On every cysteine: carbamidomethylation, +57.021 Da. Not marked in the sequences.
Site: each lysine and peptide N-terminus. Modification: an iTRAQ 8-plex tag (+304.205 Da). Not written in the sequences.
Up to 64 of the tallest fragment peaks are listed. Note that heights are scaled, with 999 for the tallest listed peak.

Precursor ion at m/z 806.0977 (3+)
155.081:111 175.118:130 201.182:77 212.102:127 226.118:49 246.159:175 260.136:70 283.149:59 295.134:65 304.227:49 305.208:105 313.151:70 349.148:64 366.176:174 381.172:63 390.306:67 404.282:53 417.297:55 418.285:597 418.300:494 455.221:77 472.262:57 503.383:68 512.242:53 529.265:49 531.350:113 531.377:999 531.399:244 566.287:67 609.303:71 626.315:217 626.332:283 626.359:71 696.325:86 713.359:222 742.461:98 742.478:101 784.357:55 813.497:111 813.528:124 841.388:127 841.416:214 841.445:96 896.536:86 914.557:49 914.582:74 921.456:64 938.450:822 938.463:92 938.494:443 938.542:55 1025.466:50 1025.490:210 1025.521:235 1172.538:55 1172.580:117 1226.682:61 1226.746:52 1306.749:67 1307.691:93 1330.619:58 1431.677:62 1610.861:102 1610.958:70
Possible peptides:
#1 LIPNATATGTFSPGASPGPEAR, probability 0.99
Mods: only the fixed ones
Calculated mass: 2415.2701 Da
Precursor mass error: +0.5 ppm
Backbone bonds with an ion: 16 of 21
Source protein: protein kinase C (PKN1, A0ABI8ARP6)
Taxon: Felis catus
Annotated peaks:
  175.118 y1
  246.159 y2
  529.265 y5
  626.332 y6
  713.359 y7
  841.416 y9
  938.463 y10
  1025.490 y11
  1172.580 y12
  1330.619 y14
  1431.677 y15
  418.300 b1
  531.377 b2
  742.478 b4
  813.528 b5
  914.557 b6
  455.221 y4-NH3
  512.242 y5-NH3
  609.303 y6-NH3
  696.325 y7-NH3
  921.456 y10-NH3
  896.536 b6-H2O
  1226.682 b10-H2O
  390.306 a1
  503.383 a2
  155.081 internal PG
  212.102 internal PN
  226.118 internal PGA
  313.151 internal SPGA

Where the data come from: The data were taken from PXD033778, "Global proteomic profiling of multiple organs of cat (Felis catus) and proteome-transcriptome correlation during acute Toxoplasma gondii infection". Sample species: Felis catus. Sample details: time: 7 days post-infection. Enzymatic digestion was performed using trypsin. Instrument = TripleTOF 5600.